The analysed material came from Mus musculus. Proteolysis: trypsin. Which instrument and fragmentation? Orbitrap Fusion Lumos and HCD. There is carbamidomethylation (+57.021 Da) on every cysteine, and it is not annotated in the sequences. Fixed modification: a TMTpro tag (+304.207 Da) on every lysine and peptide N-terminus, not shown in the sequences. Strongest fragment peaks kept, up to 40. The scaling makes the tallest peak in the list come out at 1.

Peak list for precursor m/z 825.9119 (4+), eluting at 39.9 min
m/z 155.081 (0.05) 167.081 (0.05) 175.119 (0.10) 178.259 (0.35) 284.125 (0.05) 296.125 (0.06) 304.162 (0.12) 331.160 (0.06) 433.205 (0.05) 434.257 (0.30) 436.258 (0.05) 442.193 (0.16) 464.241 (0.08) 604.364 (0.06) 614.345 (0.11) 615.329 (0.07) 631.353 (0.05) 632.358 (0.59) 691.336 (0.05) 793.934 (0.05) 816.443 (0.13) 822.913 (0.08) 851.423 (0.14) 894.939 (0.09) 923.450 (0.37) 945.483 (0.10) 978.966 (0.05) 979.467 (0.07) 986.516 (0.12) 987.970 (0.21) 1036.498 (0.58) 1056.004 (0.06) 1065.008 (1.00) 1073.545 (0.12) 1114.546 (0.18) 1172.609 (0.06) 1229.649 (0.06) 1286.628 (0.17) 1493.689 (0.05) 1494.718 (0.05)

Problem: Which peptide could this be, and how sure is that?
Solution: EPTPSEQVGPEGSGSAAGESRPILTEEER
How sure: 0.99
Runners-up: none

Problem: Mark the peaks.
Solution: 175.119 -> y1 | 304.162 -> y2 | 433.205 -> y3 | 986.516 -> y8 | 615.329 -> y10^2 | 822.913 -> y15^2 | 851.423 -> y16^2 | 894.939 -> y17^2 | 923.450 -> y18^2 | 987.970 -> y19^2 | 1036.498 -> y20^2 | 691.336 -> y20^3 | 1065.008 -> y21^2 | 1114.546 -> y22^2 | 434.257 -> b1 | 632.358 -> b3 | 816.443 -> b5 | 945.483 -> b6 | 1073.545 -> b7 | 1172.609 -> b8 | 978.966 -> y19-18^2 | 979.467 -> y19-17^2 | 1056.004 -> y21-18^2 | 614.345 -> b3-18 | 604.364 -> a3 | 155.081 -> internal GP | 284.125 -> internal GPE | 442.193 -> internal PSEQ

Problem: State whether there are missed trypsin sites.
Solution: No.

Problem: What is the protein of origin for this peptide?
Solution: UBX domain-containing protein 1 (Ubxn1, Q922Y1), residues 63 to 91.

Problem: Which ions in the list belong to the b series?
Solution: b1, b3, b5, b6, b7 and b8.